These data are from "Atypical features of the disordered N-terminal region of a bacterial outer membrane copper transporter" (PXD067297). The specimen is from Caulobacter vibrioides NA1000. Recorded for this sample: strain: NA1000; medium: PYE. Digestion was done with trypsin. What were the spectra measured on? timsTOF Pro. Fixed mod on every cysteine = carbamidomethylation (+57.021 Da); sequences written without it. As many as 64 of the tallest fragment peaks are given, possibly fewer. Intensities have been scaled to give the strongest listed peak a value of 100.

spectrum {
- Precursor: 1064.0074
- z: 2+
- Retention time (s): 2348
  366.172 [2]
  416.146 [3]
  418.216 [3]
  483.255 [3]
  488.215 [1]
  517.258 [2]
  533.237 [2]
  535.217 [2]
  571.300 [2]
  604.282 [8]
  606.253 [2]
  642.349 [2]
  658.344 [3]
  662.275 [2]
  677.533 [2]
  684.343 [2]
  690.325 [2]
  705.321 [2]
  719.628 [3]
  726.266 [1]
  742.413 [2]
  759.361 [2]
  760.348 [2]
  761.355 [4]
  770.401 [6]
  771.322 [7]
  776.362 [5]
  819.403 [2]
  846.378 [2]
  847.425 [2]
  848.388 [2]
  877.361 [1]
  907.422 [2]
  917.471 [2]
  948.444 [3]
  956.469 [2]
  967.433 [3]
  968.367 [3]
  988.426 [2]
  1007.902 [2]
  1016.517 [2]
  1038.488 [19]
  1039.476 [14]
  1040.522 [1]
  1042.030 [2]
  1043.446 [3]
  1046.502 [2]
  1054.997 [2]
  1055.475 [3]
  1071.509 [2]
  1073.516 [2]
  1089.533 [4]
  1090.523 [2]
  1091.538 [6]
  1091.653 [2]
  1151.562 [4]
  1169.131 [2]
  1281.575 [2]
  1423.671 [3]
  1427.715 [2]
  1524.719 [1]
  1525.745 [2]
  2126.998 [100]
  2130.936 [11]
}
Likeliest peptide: VASGMSATAAEIPGLAASADHAE (0.90)
Chemical formula: C88H143N25O34S | Calculated mass: 2125.9950 Da | Precursor error: +2.5 ppm | Explained intensity: 54% | Organism: Caulobacter vibrioides | Precursor neutral mass: 2126.000 Da | Order not shown by the fragments: V1-S6, A10-E11, P13-L15, A17-E23
Assigned peaks:
y(8): 771.322
y(11): 1038.488
y(12): 1151.562
b(6): 533.237
b(7): 604.282
b(8): 705.321
b(9): 776.362
b(12): 1089.533
b(16): 1427.715
b(12)-H2O: 1071.509
parent-H2O²⁺: 1054.997
parent-NH3²⁺: 1055.475
parent: 2126.998